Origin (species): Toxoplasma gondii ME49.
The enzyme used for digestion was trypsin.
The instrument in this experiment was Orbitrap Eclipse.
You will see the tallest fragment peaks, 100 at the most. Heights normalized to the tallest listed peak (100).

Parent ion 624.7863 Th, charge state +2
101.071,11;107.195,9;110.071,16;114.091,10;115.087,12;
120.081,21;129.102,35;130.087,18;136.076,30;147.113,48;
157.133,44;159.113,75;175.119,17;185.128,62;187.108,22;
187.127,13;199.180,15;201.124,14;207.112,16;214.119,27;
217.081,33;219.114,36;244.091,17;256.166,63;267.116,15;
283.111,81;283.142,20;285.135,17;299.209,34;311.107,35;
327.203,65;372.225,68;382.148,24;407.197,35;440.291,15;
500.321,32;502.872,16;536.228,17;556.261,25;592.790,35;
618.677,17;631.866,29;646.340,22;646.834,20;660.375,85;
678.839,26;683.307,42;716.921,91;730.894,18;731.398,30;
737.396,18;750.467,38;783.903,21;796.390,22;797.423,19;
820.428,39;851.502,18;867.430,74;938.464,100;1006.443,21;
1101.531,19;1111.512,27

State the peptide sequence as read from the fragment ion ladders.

The precursor appears at m/z 624.7863 with charge 2+; its neutral mass is 1247.558 Da.

y ions, from the C-terminus, starting at water plus a proton (19.018):
y1 147.113: +128.095 = K
y3 407.197: +260.084 = a gap that could be E + M
y5 683.307: +276.110 = a gap that could be E + F
y6 796.390: +113.083 = L/I
y7 867.430: +71.040 = A
y8 938.464: +71.034 = A
y9 1101.531: +163.067 = Y
Subtracting the last y ion from MH+: 147.03 = M(+15.99)

Stepping through the b ions from the N-terminus, beginning from a proton (1.007):
b2 311.107: +310.100 = a gap that could be M(+15.99) + Y
b3 382.148: +71.041 = A

Putting the steps together: M[Oxidation]YAAL<gap 276.110><gap 260.084>K. This is not a full sequence. L is written for L/I.

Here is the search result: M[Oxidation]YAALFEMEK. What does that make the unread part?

Gap 276.110 -> FE (276.111)
Gap 260.084 -> ME (260.083)
The peptide's calculated mass is 1247.557 Da.

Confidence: very strong
Fragment annotation: 147.113 -> y(1) +K | 407.197 -> y(3) +ME | 683.307 -> y(5) +FE | 796.390 -> y(6) +L | 867.430 -> y(7) +A | 938.464 -> y(8) +A | 1101.531 -> y(9) +Y | 311.107 -> b(2) +M[Oxidation]Y | 382.148 -> b(3) +A | 129.102 -> y(1)-H2O | 130.087 -> y(1)-NH3 | 283.111 -> a(2) | 592.790 -> parent-CH4SO^2 | 256.166 -> internal AAL | 120.081 -> immonium F | 136.076 -> immonium Y